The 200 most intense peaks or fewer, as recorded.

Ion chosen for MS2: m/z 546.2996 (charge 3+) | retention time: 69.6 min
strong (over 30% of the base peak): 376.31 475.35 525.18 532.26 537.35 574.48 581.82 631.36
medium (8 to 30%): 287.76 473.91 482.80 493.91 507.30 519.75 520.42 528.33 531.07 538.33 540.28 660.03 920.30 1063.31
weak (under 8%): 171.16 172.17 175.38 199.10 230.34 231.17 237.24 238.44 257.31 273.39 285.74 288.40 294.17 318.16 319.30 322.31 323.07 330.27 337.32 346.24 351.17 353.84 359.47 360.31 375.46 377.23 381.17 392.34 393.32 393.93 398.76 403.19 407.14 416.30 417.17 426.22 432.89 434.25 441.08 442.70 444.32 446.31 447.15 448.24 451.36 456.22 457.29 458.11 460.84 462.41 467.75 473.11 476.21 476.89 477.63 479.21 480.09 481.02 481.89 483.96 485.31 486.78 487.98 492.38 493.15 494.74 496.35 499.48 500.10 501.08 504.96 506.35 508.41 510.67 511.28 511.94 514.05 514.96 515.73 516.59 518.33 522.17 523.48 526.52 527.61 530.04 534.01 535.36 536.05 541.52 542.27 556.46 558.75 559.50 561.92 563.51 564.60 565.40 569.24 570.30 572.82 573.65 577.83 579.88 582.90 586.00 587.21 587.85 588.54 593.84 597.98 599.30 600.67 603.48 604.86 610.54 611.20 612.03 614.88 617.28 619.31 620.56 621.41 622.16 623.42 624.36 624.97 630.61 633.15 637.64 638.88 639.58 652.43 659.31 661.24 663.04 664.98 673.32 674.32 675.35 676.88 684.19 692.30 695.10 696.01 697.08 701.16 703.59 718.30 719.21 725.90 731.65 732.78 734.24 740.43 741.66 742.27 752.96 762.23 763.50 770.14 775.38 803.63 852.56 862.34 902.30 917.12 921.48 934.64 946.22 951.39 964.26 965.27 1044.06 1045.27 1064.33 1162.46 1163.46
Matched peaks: 376.31: y1 +K(tmt); 475.35: y2 +V; 574.48: y3 +V; 287.76: y3^2; 482.80: b9^2; 1063.31: b10 +V; 532.26: b10^2; 1162.46: b11 +V; 581.82: b11^2; 631.36: b12^2 +V; 473.91: b9-18^2; 318.16: a3; 540.28: precursor-18^3; 377.23: y1+i; 476.21: y2+i; 1064.33: b10+i; 1163.46: b11+i
Top candidate: TEDSETSTLVVVK(tmt) - 99%
Mods: a TMT 6/10/11-plex tag on K13
Elemental formula: C67[13C]4H122N15[15N]O27
Monoisotopic mass: 1635.8770 Da
Precursor error: -0.0 ppm
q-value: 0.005
Protein: Prolyl endopeptidase-like (Prepl, Q8C167)
Protein positions: 174-186
Organism: Mus musculus
Order taken from the database: T1-L9

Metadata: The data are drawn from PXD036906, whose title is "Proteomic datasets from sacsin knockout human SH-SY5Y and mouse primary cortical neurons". Derived from Mus musculus. Protease used: trypsin. The peptide ions were fragmented by CID. Fragments were measured at unit resolution, so match them within 0.5 m/z.